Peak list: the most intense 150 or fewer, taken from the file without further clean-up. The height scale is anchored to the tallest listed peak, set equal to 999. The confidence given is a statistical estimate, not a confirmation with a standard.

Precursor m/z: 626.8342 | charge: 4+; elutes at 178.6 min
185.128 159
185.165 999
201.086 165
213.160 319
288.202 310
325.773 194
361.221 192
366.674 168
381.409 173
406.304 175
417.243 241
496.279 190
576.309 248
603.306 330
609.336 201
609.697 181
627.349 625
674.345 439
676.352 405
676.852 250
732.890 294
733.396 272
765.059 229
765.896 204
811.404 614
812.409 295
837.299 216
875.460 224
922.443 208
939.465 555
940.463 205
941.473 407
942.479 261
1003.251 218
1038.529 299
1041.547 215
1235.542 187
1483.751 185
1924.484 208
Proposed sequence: IVEGPMKDAVIAELVQHAADELR (99%)
Formula: C109H182N30O35S
Mass error: -1.1 ppm
Share of listed intensity explained: 68%
Bond coverage: 14 of 22
Taxon: Chlorobaculum tepidum
Residues whose order the peaks leave open: I1-V2, E3-P5, M6-K7, D8-A9, A12-E13, A19-D20, L22-R23
Matched peaks:
m/z 185.165: a2
m/z 811.404: y7
m/z 939.465: y8
m/z 674.345: y6
m/z 941.473: b9
m/z 676.352: y12++
m/z 603.306: y5
m/z 213.160: b2
m/z 288.202: y2
m/z 1038.529: y9
m/z 812.409: y7 M+1
m/z 732.890: y13++
m/z 733.396: y13++ M+1
m/z 942.479: b9 M+1
m/z 676.852: y12++ M+1
m/z 576.309: y10++
m/z 417.243: y3
m/z 875.460: y16++
m/z 922.443: y8-NH3
m/z 940.463: y8 M+1
m/z 496.279: b5
m/z 201.086: int AE
m/z 185.128: int IA

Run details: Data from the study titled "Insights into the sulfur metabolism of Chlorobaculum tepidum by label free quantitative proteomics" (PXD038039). Species of origin: Chlorobaculum tepidum TLS. The sample: material: whole cell lysate; time: 40 hours post incubation. The proteins underwent trypsin digestion. The spectra were recorded with HCD fragmentation.